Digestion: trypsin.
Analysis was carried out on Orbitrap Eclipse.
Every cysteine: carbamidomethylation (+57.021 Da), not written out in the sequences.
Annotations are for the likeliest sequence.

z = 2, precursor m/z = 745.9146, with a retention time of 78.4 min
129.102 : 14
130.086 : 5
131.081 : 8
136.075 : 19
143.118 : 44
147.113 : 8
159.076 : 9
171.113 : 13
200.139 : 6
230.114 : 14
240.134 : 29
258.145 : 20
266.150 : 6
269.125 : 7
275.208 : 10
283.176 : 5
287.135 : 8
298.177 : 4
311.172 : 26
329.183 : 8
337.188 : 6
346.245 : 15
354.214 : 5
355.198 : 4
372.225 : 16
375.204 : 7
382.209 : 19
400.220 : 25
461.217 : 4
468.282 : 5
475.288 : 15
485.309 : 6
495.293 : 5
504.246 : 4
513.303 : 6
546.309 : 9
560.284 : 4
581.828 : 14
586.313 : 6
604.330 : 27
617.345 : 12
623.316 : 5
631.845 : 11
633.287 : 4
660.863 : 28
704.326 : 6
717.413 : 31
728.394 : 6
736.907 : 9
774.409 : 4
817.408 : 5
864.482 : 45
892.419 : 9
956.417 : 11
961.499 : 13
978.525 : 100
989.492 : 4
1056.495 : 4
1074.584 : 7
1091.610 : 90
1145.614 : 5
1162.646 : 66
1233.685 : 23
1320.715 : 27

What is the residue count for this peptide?
Length: 14 residues.

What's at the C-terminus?
K, that is, lysine.

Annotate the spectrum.
147.113 y1, 275.208 y2, 346.245 y3, 475.288 y4, 604.330 y5, 717.413 y6, 864.482 y7, 978.525 y8, 1091.610 y9, 546.309 y9(2+), 1162.646 y10, 581.828 y10(2+), 1233.685 y11, 617.345 y11(2+), 1320.715 y12, 660.863 y12(2+), 171.113 b2, 258.145 b3, 329.183 b4, 400.220 b5, 513.303 b6, 774.409 b8, 129.102 y1-H2O, 130.086 y1-NH3, 961.499 y8-NH3, 1074.584 y9-NH3, 1145.614 y10-NH3, 240.134 b3-H2O, 311.172 b4-H2O, 382.209 b5-H2O, 495.293 b6-H2O, 143.118 a2, 372.225 a5, 485.309 a6, 736.907 precursor-H2O(2+), 131.081 internal SA-CO, 159.076 internal SA, 200.139 internal AK, 230.114 internal SAA, 375.204 internal LNF, 504.246 internal NFIE

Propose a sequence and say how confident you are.
GLSAALNFIEEAKK
Posterior probability: 99%
Other contenders: none

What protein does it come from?
Thylakoid lumenal 29 kDa protein (KIW84_022219, A0A9D4YA34, Pisum sativum), residues 157 to 170.

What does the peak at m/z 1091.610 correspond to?
At m/z 1091.610 the ion is y9, which denotes the last 9 residues (LNFIEEAKK), charge 1+.

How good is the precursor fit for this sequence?
Calc. m/z 745.9143, error +0.4 ppm.

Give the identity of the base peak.
Peak at m/z 978.525, assigned y8: the last 8 residues (NFIEEAKK), charge 1+.